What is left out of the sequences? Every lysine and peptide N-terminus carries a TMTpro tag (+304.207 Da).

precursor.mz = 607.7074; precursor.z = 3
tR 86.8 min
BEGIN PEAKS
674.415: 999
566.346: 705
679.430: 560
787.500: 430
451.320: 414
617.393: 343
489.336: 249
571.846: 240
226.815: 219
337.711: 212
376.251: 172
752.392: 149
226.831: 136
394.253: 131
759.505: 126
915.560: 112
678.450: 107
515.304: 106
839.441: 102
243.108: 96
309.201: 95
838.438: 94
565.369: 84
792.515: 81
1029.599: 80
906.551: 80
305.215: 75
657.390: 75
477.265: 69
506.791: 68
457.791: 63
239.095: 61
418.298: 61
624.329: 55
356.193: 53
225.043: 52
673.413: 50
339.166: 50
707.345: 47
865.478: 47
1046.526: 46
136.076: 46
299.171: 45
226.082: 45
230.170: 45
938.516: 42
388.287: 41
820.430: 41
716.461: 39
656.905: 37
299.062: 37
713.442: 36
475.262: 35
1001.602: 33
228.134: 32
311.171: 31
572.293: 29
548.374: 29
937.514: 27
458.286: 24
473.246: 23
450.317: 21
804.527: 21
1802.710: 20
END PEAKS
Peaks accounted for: [(451.32, "y1 +K"), (566.35, "y2 +D"), (679.43, "y3 +L"), (792.52, "y4 +L"), (906.55, "y5 +N"), (376.25, "b1 +A"), (489.34, "b2 +L"), (617.39, "b3 +Q"), (674.42, "b4 +G"), (787.50, "b5 +L"), (915.56, "b6 +Q"), (1029.60, "b7 +N"), (657.39, "b4-NH3"), (759.51, "a5"), (1001.60, "a7"), (228.13, "int NL"), (243.11, "int QN"), (299.17, "int LQG"), (356.19, "int LQN"), (305.22, "intact tag")]
Peptide: ALQGLQNLLDK, probability 99%
PTMs: only the fixed ones
Elemental formula: C69[13C]14H143N17[15N]4O23
Bond coverage: 10 of 10
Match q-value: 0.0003
Organism: Bdellovibrio bacteriovorus
Observed mass: 1820.100 Da
Order not shown by the fragments: none

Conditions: The biological material was derived from Bdellovibrio bacteriovorus HD100. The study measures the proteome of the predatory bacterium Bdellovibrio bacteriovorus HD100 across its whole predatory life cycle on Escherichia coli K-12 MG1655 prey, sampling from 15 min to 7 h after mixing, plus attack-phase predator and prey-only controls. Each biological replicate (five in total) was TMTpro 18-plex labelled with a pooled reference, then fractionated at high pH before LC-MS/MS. Sample details: strain: HD100 and K-12 MG1655; material: cell pellet; genotype: wild type; medium: Ca/HEPES buffer. Proteins were digested with trypsin. Tandem mass spectra were obtained on Orbitrap Fusion Lumos.